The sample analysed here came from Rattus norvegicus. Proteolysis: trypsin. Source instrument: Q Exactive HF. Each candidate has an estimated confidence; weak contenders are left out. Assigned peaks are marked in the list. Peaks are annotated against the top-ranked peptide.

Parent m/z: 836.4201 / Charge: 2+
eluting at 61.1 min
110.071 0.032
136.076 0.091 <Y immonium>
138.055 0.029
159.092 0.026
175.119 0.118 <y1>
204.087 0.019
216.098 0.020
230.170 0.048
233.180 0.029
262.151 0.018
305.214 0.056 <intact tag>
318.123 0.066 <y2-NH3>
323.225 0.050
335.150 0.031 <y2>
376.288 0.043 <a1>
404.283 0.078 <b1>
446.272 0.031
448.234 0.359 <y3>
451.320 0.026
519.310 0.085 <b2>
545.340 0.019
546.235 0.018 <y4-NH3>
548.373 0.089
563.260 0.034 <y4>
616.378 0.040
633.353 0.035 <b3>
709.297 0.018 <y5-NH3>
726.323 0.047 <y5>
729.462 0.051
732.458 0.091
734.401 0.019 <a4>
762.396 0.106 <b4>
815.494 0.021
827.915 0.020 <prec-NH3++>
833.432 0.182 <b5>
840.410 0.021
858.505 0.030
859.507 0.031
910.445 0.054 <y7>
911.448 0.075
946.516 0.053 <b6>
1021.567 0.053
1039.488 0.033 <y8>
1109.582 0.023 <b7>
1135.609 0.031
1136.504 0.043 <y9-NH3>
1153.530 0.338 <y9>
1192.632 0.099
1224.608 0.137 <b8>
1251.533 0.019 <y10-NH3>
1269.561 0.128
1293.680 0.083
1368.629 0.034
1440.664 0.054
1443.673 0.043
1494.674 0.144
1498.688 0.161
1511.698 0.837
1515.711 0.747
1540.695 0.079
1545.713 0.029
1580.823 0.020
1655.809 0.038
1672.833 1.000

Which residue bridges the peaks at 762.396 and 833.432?
Difference 71.036, in line with alanine (A) (residue mass 71.037).

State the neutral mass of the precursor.
1670.826 Da, obtained as 2 × (m/z − 1.00728).

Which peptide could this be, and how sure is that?
1. (+304.21)-VDNEAIYDIC(+57.02)R	99%

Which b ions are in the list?
b1, b2, b3, b4, b5, b6, b7 and b8.

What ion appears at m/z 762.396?
The peak at m/z 762.396 is the ion b4, which here means the first 4 residues (VDNE), charge 1+.

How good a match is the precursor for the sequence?
theoretical_mz=836.4202; error=-0.1 ppm.